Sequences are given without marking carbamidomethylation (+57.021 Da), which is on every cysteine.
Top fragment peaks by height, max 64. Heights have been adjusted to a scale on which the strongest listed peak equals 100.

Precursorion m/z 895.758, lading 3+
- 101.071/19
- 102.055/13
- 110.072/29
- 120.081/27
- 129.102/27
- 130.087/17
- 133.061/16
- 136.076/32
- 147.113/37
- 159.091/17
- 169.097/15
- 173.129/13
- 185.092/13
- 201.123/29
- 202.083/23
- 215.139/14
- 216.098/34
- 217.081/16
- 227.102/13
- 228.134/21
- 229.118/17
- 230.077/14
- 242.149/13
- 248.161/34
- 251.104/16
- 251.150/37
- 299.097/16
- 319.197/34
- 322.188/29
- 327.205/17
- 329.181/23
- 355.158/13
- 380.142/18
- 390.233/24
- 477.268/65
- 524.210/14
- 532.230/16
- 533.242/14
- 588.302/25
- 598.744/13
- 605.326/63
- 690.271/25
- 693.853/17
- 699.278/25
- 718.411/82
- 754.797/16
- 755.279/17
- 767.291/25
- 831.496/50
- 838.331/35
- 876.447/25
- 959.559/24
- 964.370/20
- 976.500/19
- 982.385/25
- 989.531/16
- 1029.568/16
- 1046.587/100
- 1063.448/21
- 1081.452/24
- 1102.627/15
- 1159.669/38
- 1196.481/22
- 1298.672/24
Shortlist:
1. SPSHDNEAGSVDNSEISQLLQSAATK 99%
PTMs: none | Elemental formula: C109H177N33O46 | Monoisotopic mass: 2684.2525 Da | Explained intensity: 71% | Backbone bonds with an ion: 19 of 25 | Protein: DNA-binding protein REB1 (REB1, P21538) | Residues the ladder does not order: S1-P2, S3-D5, N6-E7, G9-S10, N13-S14
Identified fragments:
y1: 147.113
y2: 248.161
y3: 319.197
y4: 390.233
y5: 477.268
y6: 605.326
y7: 718.411
y8: 831.496
y9: 959.559
y10: 1046.587
y11: 1159.669
b2: 185.092
b5: 524.210
b7: 767.291
b8: 838.331
b10: 982.385
b11: 1081.452
b12: 1196.481
b12²⁺: 598.744
b14²⁺: 699.278
y1-H2O: 129.102
y1-NH3: 130.087
y6-NH3: 588.302
y10-NH3: 1029.568
b10-H2O: 964.370
b11-H2O: 1063.448
b11-H2O²⁺: 532.230
b14-H2O²⁺: 690.271
b15-H2O²⁺: 754.797
int. IS-CO: 173.129
int. IS: 201.123
int. NS: 202.083
int. SQ: 216.098
int. SE: 217.081
int. DN: 230.077
int. QL: 242.149
int. ISQ: 329.181
immonium Q: 101.071
immonium E: 102.055
immonium H: 110.072

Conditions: organism=Saccharomyces cerevisiae. Sample details: material: affinity-purified protein complexes from cell lysate; medium: YPD rich medium; time: grown to OD600 1.0; extract: anti-FLAG or IgG bead affinity purification, on-bead trypsin digest. The digestion used trypsin. MS2 spectra: HCD, acquired on Q Exactive HF.